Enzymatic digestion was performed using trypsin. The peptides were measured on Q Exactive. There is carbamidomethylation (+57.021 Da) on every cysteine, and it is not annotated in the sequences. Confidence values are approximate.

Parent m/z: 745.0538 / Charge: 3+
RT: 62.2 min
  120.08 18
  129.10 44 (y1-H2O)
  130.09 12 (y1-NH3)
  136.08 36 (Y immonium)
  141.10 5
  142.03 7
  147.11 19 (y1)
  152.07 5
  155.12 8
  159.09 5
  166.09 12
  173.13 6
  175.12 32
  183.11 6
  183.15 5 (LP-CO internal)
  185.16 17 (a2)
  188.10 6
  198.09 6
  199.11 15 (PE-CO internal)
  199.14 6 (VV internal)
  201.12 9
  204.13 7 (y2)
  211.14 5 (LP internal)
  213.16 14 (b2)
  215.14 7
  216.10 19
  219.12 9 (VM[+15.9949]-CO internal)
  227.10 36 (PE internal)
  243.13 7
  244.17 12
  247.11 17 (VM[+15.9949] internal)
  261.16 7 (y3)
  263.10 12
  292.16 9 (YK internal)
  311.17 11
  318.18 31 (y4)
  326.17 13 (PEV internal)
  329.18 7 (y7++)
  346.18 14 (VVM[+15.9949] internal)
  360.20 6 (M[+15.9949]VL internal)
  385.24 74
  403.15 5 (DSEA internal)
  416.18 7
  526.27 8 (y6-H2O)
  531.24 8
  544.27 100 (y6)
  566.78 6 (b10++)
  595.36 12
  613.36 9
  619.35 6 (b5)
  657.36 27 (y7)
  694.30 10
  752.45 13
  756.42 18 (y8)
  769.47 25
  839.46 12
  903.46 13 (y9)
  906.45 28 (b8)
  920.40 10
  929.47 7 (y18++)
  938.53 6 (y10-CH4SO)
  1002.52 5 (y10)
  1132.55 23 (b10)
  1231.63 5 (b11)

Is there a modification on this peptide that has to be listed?
Yes: oxidation on M13.

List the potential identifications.
VLYKDSEAPEVVM[+15.9949]VLPEGGGK (very strong)